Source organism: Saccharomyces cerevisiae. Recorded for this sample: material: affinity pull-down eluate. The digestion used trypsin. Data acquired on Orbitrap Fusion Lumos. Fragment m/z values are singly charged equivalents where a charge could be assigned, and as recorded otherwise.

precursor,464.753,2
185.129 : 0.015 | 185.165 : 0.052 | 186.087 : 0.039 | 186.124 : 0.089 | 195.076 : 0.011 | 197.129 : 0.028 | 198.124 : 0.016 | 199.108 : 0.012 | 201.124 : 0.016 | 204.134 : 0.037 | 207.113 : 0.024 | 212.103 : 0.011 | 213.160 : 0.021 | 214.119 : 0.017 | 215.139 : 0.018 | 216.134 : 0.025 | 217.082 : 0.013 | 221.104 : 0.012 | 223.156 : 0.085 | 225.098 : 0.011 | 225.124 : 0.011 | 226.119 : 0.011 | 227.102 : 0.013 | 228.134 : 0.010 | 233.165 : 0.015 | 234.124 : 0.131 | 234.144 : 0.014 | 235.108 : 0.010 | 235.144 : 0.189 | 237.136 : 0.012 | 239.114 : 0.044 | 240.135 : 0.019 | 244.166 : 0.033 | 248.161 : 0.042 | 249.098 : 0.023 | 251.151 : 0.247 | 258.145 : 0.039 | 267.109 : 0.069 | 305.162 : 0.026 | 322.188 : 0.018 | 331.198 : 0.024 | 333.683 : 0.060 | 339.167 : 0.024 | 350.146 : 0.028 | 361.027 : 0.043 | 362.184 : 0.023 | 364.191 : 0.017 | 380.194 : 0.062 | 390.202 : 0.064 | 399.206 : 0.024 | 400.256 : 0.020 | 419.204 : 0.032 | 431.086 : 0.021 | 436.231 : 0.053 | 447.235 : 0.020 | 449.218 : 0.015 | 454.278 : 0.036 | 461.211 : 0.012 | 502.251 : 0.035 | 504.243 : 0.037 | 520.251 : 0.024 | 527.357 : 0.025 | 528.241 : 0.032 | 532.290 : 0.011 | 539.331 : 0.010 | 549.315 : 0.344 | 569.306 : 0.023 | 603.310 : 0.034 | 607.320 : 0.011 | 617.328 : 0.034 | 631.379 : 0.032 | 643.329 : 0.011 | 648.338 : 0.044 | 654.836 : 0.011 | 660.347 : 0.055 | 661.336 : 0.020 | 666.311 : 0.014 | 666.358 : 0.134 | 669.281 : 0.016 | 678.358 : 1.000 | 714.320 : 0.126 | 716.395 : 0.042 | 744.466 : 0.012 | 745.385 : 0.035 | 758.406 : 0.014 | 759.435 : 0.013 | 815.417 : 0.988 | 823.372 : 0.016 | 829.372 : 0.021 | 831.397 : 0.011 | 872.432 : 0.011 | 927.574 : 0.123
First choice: IHELNFR (tentative, 50%) / LHELNFR (tentative, 50%)
These differ only by I and L, which have the same mass.
Observed mass: 927.491 Da
Fragment annotation (best match):
* 223.156 = a2
* 228.134 = int. LN
* 239.114 = int. HE-28
* 249.098 = int. HE-18
* 251.151 = b2
* 267.109 = int. HE
* 305.162 = y2-17
* 322.188 = y2
* 362.184 = b3-18
* 380.194 = b3
* 399.206 = y6-18^2
* 419.204 = y3-17
* 436.231 = y3
* 504.243 = int. ELNF
* 532.290 = y4-17
* 549.315 = y4
* 607.320 = b5
* 660.347 = y5-18
* 661.336 = y5-17
* 678.358 = y5
* 815.417 = y6